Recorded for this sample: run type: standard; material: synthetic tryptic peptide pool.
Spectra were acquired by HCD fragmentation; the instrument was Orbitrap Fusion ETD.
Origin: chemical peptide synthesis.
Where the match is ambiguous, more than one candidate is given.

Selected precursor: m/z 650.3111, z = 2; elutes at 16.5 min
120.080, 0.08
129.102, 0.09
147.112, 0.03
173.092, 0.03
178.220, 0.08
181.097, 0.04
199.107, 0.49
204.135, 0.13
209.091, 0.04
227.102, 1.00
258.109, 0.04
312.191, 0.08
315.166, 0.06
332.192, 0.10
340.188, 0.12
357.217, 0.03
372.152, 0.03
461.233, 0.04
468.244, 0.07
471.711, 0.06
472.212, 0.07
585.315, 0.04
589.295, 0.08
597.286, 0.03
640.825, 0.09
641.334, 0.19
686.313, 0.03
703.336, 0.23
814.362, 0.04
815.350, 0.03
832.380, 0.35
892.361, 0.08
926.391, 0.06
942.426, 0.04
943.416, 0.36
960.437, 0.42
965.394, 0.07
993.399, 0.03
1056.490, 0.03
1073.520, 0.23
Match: (+26)-EAIQENQEQGK (confidence 90%)
PTMs: an acetaldehyde adduct on the N-terminus
Share of listed intensity explained: 83%
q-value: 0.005
Neutral mass: 1298.608 Da
Explained peaks:
120.080, 0.08 "unassigned"
129.102, 0.09 "y1-H2O"
147.112, 0.03 "y1"
173.092, 0.03 "unassigned"
178.220, 0.08 "unassigned"
181.097, 0.04 "unassigned"
199.107, 0.49 "a2"
204.135, 0.13 "y2"
209.091, 0.04 "b2-H2O"
227.102, 1.00 "b2"
258.109, 0.04 "QE internal"
312.191, 0.08 "a3"
315.166, 0.06 "y3-NH3"
332.192, 0.10 "y3"
340.188, 0.12 "b3"
357.217, 0.03 "unassigned"
372.152, 0.03 "QEN internal"
461.233, 0.04 "y4"
468.244, 0.07 "b4"
471.711, 0.06 "unassigned"
472.212, 0.07 "y8-NH3++"
585.315, 0.04 "unassigned"
589.295, 0.08 "y5"
597.286, 0.03 "b5"
640.825, 0.09 "unassigned"
641.334, 0.19 "unassigned"
686.313, 0.03 "y6-NH3"
703.336, 0.23 "y6"
814.362, 0.04 "y7-H2O"
815.350, 0.03 "y7-NH3"
832.380, 0.35 "y7"
892.361, 0.08 "unassigned"
926.391, 0.06 "unassigned"
942.426, 0.04 "y8-H2O"
943.416, 0.36 "y8-NH3"
960.437, 0.42 "y8"
965.394, 0.07 "unassigned"
993.399, 0.03 "unassigned"
1056.490, 0.03 "y9-NH3"
1073.520, 0.23 "y9"